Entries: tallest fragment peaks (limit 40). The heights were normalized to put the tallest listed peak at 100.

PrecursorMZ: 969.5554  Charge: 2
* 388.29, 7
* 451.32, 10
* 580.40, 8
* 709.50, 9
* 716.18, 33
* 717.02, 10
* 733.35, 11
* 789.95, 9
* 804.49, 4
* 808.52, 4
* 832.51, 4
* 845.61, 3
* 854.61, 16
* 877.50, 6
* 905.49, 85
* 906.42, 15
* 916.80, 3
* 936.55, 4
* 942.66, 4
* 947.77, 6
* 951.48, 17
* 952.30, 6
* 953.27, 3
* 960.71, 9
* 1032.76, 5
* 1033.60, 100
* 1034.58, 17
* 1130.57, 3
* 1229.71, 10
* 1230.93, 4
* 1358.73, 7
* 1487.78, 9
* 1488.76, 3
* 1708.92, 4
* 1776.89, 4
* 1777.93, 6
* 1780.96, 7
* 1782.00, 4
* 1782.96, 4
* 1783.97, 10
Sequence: TEELK[TMTpro]PQVEEK[TMTpro], probability 0.99
Formula: C73[13C]14H146N16[15N]4O28; Calculated mass: 1937.0967 Da; Precursor error: -0.2 ppm; Intensity explained: 70%; Backbone bonds with an ion: 9 of 10; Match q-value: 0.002; Measured neutral mass: 1937.096 Da; Order not shown by the fragments: T1-E2
What each peak is: y1 at 451.32, y2 at 580.40, y3 at 709.50, y7++ at 733.35, y8++ at 789.95, y4 at 808.52, y9-H2O++ at 845.61, y9++ at 854.61, a5 at 877.50, b5 at 905.49, b5 iso1 at 906.42, y5 at 936.55, precursor-H2O++ at 960.71, y6 at 1033.60, y6 iso1 at 1034.58, b7 at 1130.57, b8 at 1229.71, b9 at 1358.73, b10 at 1487.78, b10 iso1 at 1488.76

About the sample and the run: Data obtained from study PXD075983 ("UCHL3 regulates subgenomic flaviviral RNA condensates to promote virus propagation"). Sample species: Homo sapiens. Recorded for this sample: strain: HEK293; material: streptavidin pulldown of cell lysate; extract: biotinylated proteins (BASU proximity labelling, streptavidin enrichment); mixed conditions: ZIKV sfRNA-BoxB or control RNA motif, Zika virus or mock infection. Protein digestion was performed with trypsin. These are CID spectra acquired on Q Exactive HF. MS2 resolution: low (0.5 m/z tolerance).